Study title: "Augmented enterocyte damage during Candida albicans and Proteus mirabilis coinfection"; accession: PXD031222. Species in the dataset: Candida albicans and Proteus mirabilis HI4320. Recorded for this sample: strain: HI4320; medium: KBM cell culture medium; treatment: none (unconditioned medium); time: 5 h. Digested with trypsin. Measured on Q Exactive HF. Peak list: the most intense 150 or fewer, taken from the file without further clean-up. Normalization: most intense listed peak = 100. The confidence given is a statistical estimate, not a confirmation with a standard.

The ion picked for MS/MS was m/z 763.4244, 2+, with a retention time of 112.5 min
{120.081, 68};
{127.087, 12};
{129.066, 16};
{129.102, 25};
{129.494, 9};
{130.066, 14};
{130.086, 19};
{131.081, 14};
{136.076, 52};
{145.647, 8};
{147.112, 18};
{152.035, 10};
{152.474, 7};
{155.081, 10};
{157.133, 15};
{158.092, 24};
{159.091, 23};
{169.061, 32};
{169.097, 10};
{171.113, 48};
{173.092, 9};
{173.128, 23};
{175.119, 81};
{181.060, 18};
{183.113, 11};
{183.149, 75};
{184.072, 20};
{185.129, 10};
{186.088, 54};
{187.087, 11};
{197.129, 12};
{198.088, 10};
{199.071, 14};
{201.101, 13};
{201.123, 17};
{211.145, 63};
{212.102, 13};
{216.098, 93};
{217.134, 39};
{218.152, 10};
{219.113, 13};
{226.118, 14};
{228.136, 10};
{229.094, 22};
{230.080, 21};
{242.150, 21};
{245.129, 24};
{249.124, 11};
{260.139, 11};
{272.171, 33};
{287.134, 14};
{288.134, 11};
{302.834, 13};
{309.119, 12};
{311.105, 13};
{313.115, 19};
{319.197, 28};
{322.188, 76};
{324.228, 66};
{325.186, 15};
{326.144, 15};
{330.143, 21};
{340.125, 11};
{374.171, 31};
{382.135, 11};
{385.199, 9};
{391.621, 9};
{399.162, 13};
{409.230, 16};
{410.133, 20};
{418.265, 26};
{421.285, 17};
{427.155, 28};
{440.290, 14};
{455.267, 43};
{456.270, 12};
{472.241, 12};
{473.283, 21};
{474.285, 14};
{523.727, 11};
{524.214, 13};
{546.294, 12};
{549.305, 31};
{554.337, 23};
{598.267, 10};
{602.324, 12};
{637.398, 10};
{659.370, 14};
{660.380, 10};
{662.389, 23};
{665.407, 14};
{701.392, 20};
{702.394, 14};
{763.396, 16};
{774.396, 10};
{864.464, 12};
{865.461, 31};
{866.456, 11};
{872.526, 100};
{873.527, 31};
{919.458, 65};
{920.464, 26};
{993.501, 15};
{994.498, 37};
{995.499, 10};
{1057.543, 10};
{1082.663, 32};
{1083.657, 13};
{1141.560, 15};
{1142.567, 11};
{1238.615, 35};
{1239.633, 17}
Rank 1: SQNNPIPIIMVTAK 0.99
Monoisotopic mass: 1524.8334 Da; Precursor error: +0.6 ppm; Protein match: DNA-binding dual transcriptional regulator OmpR (ompR, B4EZJ3)
Peaks accounted for: 872.526: y8, 216.098: b2, 324.228: int(IPI), 455.267: int(PIIM), 1082.663: y10, 873.527: y8 iso1, 549.305: y5, 319.197: y3, 427.155: b4-NH3, 418.265: y4, 129.102: y1-H2O, 554.337: int(PIIMV), 662.389: y6, 330.143: b3, 313.115: b3-NH3, 130.086: y1-NH3, 147.112: y1, 201.123: y2-NH3, 325.186: int(NPI), 326.144: int(NNP), 199.071: b2-NH3, 665.407: int(PIPIIM), 1083.657: y10 iso1, 524.214: b5-NH3, 456.270: int(PIIM) iso1, 864.464: b8, 198.088: b2-H2O, 218.152: y2
Probable co-eluting peptide: GQTPFEYVEANIR/2 at m/z 762.38, with 175.119: y1, 186.088: b2, 287.134: b3, 473.283: y4, 602.324: y5, 701.392: y6, 993.501: y8